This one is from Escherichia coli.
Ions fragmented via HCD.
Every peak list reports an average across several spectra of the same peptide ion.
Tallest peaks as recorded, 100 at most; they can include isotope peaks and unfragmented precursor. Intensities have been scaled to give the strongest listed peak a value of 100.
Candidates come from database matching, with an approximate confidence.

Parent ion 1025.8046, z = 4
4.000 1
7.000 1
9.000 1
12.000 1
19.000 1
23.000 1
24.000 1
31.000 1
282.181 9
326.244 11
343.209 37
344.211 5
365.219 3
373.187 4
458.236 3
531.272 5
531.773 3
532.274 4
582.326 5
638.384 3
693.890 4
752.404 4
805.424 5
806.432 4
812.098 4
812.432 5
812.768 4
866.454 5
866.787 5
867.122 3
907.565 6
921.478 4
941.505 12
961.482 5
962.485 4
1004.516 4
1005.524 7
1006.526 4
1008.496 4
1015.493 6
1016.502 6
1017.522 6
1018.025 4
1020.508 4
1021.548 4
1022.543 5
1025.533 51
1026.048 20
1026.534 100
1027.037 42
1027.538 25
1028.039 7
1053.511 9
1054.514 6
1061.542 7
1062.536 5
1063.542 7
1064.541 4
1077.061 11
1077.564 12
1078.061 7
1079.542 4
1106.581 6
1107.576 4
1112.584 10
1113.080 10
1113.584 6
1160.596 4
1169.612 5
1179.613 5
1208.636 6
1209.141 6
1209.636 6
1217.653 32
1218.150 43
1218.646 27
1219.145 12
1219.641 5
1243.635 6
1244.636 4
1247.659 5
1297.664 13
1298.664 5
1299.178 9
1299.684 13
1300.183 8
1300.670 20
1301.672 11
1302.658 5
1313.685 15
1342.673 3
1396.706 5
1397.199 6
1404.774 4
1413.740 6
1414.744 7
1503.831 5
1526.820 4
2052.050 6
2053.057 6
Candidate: LLVPAGSVGIGGPQTGVYPLATPGGWQLIGHTSLSLFDPAR, high, 90%
Modified residues: none
Elemental formula: C189H295N49O53
Intensity explained: 51%
Protein: 5-oxoprolinase subunit B (pxpB, P0AAV4)
Residues the ladder does not order: L1-V3, P4-S7, V8-I10, G11-G16, P19-L20, P23-Q27, S33-L34, S35-F37, P39-R41
Identified fragments: 282.181: PLA internal; 326.244: b3; 343.209: y3; 344.211: y3 isotope; 458.236: y4; 638.384: b7; 805.424: y7; 806.432: y7 isotope; 812.098: y23^3; 812.432: y23^3 isotope; 812.768: y23^3 2nd isotope; 866.454: y24^3; 866.787: y24^3 isotope; 867.122: y24^3 2nd isotope; 907.565: b10; 1005.524: y9; 1006.526: y9 isotope; 1017.522: y19-H2O^2; 1018.025: y19-H2O^2 isotope; 1021.548: p-NH3^4; 1077.061: y20^2; 1077.564: y20^2 isotope; 1078.061: y20^2 2nd isotope; 1106.581: y10; 1107.576: y10 isotope; 1112.584: y21^2; 1113.080: y21^2 isotope; 1113.584: y21^2 2nd isotope; 1160.596: y22-NH3^2; 1208.636: y23-H2O^2; 1209.141: y23-H2O^2 isotope; 1209.636: y23-H2O^2 2nd isotope; 1217.653: y23^2; 1218.150: y23^2 isotope; 1218.646: y23^2 2nd isotope; 1219.145: y23^2 3rd isotope; 1243.635: y11; 1244.636: y11 isotope; 1299.178: y24^2; 1299.684: y24^2 isotope; 1300.183: y24^2 2nd isotope; 1300.670: y12; 1301.672: y12 isotope; 1302.658: y12 2nd isotope; 1396.706: y13-NH3; 1404.774: b16; 1413.740: y13; 1414.744: y13 isotope; 1503.831: b17; 1526.820: y14; 2052.050: y19; 2053.057: y19 isotope